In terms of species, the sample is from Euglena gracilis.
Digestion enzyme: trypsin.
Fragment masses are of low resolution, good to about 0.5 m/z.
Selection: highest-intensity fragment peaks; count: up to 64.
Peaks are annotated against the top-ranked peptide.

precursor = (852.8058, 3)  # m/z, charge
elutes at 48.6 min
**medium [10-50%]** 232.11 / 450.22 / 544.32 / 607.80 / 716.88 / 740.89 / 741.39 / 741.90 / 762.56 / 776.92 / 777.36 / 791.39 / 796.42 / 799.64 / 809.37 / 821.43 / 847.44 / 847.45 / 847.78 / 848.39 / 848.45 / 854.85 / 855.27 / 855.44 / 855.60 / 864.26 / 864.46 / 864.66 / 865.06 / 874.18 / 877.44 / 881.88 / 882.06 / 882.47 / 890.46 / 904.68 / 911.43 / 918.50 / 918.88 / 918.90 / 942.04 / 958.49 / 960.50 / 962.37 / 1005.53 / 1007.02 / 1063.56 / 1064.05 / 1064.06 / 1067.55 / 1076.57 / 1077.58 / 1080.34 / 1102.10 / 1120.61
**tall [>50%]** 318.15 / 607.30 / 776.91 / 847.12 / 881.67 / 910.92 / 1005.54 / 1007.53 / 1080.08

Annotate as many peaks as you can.
y2 232.11
y4 450.22
y7 791.39
y9 1005.54
y10 1076.57
y11^2 607.30
y14^2 777.36
y15^2 821.43
y18^2 1007.53
y19^2 1064.06
y20^2 1120.61
y21^3 796.42
b3 318.15
b5 544.32
b13^2 741.39
b14^2 776.91
prec-H2O^3 847.12
y10 isotope 1077.58

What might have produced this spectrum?
* GLFIIDKESVIQHATINNLAFGR	very strong, 99%

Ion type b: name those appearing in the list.
b3, b5, b13 and b14.